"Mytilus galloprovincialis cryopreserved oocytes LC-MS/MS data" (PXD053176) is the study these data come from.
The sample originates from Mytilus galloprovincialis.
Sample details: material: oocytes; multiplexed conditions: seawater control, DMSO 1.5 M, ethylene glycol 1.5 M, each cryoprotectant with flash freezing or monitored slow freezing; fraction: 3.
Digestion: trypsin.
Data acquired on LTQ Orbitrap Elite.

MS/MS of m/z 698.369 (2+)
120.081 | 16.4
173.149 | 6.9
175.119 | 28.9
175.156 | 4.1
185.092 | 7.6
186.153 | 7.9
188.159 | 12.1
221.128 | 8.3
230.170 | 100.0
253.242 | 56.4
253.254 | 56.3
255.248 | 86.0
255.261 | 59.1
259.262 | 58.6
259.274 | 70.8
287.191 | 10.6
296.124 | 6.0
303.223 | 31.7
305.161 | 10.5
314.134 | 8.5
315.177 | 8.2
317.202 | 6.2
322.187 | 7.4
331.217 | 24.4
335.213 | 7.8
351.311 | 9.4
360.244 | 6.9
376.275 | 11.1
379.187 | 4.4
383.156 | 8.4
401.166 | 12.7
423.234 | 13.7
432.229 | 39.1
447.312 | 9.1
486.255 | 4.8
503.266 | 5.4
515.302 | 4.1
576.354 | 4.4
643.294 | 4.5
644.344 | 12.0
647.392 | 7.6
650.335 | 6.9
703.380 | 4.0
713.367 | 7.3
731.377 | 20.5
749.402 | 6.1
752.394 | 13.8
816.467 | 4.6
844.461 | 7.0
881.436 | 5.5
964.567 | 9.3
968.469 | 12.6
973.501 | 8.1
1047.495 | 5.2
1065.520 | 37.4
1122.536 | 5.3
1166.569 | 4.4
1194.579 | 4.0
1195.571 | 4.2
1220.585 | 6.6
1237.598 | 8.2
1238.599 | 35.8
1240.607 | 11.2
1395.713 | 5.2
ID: (+229.16)-TPSESLETFR
Match probability: 99%
Modifications: a TMT 6/10/11-plex tag on the N-terminus
Matched intensity: 37%
Backbone bonds with an ion: 9 of 9
Source protein: Prostaglandin E synthase 2 (MGAL_10B045791, A0A8B6EK38)
Organism: Mytilus galloprovincialis
Residues the ladder does not order: none
Ion assignments:
120.08 → F immonium
175.12 → y1
230.17 → cleaved tag
296.12 → int. PSE-H2O
303.22 → a1
305.16 → y2-NH3
314.13 → int. PSE
322.19 → y2
331.22 → b1
401.17 → int. PSES
423.23 → y3
515.30 → b3
643.29 → int. PSESLE
644.34 → b4
703.38 → a5
713.37 → b5-H2O
731.38 → b5
752.39 → y6
816.47 → a6
844.46 → b6
881.44 → y7
968.47 → y8
973.50 → b7
1065.52 → y9